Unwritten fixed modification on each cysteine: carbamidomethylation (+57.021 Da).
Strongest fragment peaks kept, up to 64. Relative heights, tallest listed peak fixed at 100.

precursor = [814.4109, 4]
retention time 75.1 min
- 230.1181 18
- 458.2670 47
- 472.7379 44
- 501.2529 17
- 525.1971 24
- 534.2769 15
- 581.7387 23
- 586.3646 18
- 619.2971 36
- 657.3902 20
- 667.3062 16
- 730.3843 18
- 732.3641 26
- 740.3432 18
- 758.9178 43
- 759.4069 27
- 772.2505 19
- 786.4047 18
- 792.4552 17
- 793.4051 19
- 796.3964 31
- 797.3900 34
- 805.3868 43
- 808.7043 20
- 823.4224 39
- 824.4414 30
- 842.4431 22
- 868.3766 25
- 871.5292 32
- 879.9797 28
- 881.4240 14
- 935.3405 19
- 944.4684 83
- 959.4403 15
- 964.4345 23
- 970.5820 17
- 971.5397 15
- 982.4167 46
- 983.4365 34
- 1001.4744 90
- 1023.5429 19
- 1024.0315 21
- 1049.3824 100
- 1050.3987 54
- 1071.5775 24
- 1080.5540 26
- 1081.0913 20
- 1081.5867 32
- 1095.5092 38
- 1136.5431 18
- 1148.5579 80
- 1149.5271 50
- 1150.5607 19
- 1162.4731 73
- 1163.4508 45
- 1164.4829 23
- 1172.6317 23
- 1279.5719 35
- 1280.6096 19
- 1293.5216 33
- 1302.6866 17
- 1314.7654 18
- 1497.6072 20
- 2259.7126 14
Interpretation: EDAVHAMNNLNGTELEGSCLEVTLAKPVDK [probable]
Elemental formula: C136H224N38O50S2; Theoretical neutral mass: 3253.5595 Da; Measured neutral mass: 3253.614 Da; Order taken from the database: E1-N8, G12-E14, S18-E21, T23-L24, P27-K30
Ion assignments: 458.27 (y4); 586.36 (y5); 657.39 (y6); 730.38 (y13++); 758.92 (y14++); 796.40 (y22+++); 805.39 (b15++); 823.42 (y15++); 868.38 (b8); 871.53 (y8); 879.98 (y16++); 970.58 (y9); 982.42 (b9); 1023.54 (y19++); 1080.55 (y20++); 1095.51 (b10)

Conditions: Taxon: Homo sapiens. Experimental condition: strain: HK-2; material: cells. Digestion protease: trypsin. Run on Q Exactive, fragmented with HCD.